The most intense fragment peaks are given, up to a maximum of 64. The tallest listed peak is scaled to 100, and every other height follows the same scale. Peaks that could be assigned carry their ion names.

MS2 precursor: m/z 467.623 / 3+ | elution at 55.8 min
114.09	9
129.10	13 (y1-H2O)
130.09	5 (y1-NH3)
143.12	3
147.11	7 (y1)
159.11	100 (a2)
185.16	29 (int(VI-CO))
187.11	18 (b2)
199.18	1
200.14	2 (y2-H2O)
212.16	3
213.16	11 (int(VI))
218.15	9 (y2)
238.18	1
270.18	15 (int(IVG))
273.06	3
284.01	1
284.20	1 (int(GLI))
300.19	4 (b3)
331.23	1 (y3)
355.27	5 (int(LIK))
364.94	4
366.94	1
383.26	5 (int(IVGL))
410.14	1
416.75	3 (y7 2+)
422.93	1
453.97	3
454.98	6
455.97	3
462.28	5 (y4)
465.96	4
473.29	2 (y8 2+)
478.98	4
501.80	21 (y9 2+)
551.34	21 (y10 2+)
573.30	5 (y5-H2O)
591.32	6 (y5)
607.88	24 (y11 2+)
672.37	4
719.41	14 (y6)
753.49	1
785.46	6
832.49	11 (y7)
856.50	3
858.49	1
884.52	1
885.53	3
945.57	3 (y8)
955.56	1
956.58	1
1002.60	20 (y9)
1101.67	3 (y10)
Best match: SVIVGLIKEMIAK (very high, 99%)
Modified residues: none
Calculated mass: 1399.8473 Da
Matched intensity: 84%
Bond coverage: 11 of 12
Protein: Ubiquitin-conjugating enzyme E2 variant 3 (UEVLD, Q8IX04)
Location: 122-134

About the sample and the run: This sample is of Homo sapiens origin. Proteins were subjected to digestion with trypsin. Ions fragmented via HCD.